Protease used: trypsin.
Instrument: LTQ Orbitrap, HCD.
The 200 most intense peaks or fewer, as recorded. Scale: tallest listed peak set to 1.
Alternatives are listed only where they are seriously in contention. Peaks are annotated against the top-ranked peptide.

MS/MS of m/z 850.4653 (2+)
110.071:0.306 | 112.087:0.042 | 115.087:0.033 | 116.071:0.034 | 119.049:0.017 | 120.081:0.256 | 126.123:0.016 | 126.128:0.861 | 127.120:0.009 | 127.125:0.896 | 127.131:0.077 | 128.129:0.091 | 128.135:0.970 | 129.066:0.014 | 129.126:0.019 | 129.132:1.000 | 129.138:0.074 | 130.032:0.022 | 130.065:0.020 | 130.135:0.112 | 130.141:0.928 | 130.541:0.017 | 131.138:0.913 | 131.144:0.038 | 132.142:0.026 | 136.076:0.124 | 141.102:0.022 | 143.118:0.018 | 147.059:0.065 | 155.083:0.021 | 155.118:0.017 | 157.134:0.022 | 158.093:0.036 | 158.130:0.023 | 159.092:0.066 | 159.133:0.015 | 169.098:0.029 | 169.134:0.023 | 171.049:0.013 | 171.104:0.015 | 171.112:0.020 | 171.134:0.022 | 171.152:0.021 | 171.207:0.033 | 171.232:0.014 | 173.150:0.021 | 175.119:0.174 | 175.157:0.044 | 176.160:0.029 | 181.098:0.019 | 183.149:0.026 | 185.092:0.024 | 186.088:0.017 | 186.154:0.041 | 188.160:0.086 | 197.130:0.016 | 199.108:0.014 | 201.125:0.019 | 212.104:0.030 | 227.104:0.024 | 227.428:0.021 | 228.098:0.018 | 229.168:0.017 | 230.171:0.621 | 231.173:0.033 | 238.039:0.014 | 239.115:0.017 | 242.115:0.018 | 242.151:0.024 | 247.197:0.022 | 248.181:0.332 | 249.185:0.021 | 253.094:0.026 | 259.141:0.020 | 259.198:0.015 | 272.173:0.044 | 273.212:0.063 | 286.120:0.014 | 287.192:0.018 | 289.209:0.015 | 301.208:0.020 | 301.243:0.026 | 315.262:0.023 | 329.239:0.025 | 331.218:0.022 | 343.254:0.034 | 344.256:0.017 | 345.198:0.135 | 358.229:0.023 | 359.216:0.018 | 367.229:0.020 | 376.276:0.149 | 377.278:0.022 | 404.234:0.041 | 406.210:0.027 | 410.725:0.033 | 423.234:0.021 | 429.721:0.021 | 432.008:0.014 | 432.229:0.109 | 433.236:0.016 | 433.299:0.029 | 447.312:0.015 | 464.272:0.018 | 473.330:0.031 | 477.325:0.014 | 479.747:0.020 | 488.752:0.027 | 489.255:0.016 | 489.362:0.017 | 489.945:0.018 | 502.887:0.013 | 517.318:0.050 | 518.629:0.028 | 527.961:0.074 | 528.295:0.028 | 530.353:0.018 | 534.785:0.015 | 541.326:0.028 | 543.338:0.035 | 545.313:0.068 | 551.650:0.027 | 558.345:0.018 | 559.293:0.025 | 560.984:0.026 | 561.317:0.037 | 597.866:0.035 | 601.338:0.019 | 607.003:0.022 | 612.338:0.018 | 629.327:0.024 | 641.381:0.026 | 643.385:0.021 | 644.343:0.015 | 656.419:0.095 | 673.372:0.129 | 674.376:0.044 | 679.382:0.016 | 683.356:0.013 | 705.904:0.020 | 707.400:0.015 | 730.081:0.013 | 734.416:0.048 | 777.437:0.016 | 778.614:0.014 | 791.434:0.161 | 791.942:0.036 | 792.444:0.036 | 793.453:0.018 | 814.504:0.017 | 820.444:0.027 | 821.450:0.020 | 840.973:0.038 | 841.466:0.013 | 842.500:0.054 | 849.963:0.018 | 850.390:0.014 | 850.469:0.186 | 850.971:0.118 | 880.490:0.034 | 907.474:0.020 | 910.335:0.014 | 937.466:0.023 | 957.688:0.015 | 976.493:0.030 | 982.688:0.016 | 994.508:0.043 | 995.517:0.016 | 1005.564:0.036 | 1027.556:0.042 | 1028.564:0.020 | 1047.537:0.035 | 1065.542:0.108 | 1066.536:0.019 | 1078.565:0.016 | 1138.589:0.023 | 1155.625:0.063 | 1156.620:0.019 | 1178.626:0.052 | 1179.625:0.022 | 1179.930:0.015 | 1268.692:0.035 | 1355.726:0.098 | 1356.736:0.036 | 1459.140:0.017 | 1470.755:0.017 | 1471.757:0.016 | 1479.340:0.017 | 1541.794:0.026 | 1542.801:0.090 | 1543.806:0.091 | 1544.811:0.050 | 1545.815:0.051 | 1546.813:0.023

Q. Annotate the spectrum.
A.
m/z 112.087: imm R-NH3
m/z 120.081: imm F
m/z 126.123: tag reporter
m/z 126.128: tag reporter
m/z 127.120: tag reporter
m/z 127.125: tag reporter
m/z 127.131: tag reporter
m/z 128.129: tag reporter
m/z 128.135: tag reporter
m/z 129.126: tag reporter
m/z 129.132: tag reporter
m/z 129.138: tag reporter
m/z 130.135: tag reporter
m/z 130.141: tag reporter
m/z 131.138: tag reporter
m/z 131.144: tag reporter
m/z 132.142: tag reporter isotope
m/z 158.093: y1-NH3
m/z 175.119: y1
m/z 230.171: tag ion
m/z 231.173: tag ion isotope
m/z 259.141: y2-NH3
m/z 345.198: b1
m/z 404.234: a2
m/z 406.210: y3-NH3
m/z 423.234: y3
m/z 432.229: b2
m/z 433.236: b2 isotope
m/z 517.318: a3
m/z 545.313: b3
m/z 673.372: b4
m/z 674.376: b4 isotope
m/z 792.444: a5
m/z 793.453: a5 isotope
m/z 820.444: b5
m/z 821.450: b5 isotope
m/z 850.469: precursor 2+
m/z 850.971: precursor 2+ isotope
m/z 880.490: y8
m/z 907.474: b6
m/z 976.493: b7-H2O
m/z 994.508: b7
m/z 995.517: b7 isotope
m/z 1027.556: y9
m/z 1028.564: y9 isotope
m/z 1047.537: b8-H2O
m/z 1065.542: b8
m/z 1138.589: y10-NH3
m/z 1155.625: y10
m/z 1156.620: y10 isotope
m/z 1178.626: b9
m/z 1179.625: b9 isotope
m/z 1268.692: y11
m/z 1355.726: y12
m/z 1356.736: y12 isotope

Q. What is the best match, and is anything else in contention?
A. (tmt)-DSIQFSSALVFTR
How sure: 0.99

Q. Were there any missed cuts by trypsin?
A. Missed sites: 0.

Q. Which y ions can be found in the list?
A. y1, y3, y8, y9, y10, y11 and y12.

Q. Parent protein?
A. Glycosylated lysosomal membrane protein (GLMP, Q8WWB7), residues 114 to 126.

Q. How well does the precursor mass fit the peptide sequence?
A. The deviation from the calculated m/z of 850.4645 is +1.0 ppm.